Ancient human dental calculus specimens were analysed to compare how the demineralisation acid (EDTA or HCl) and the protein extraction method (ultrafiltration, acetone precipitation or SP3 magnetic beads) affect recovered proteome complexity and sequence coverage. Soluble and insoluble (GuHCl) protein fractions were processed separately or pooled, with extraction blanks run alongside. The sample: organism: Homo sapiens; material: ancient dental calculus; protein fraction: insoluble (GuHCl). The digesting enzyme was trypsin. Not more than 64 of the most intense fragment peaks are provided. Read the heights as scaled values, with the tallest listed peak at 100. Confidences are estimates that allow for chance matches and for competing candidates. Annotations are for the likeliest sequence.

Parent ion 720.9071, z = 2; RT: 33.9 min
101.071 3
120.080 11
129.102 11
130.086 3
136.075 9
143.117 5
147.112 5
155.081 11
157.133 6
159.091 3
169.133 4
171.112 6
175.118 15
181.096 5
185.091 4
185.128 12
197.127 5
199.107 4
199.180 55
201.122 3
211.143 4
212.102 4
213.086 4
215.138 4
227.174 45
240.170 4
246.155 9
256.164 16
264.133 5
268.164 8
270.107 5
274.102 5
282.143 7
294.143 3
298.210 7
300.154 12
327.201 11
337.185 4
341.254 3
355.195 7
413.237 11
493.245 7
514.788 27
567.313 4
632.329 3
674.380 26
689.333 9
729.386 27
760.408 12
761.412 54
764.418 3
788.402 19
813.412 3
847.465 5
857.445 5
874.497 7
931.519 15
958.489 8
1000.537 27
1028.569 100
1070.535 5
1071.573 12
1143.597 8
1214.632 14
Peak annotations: 143.117 (GI-CO internal); 155.081 (PG internal); 157.133 (LA-CO internal); 171.112 (GI internal); 175.118 (y1); 181.096 (PT-H2O internal); 185.091 (SP internal); 185.128 (LA internal); 197.127 (TL-H2O internal); 199.107 (PT internal); 199.180 (a2); 201.122 (IS internal); 213.086 (DP internal); 215.138 (TL internal); 227.174 (b2); 268.164 (PGI internal); 270.107 (DPG internal); 298.210 (b3); 300.154 (LAD internal); 355.195 (PGIS internal); 413.237 (b4); 514.788 (y10^2); 567.313 (b6); 674.380 (y6); 761.412 (y7); 874.497 (y8); 931.519 (y9); 1028.569 (y10); 1143.597 (y11); 1214.632 (y12)
Possible peptides:
#1 LLADPGISPTSTLR 99%
Modified residues: none | Monoisotopic mass: 1439.7984 Da | Backbone bonds with an ion: 8 of 13 | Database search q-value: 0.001 | Stretches of unproven order: P9-L13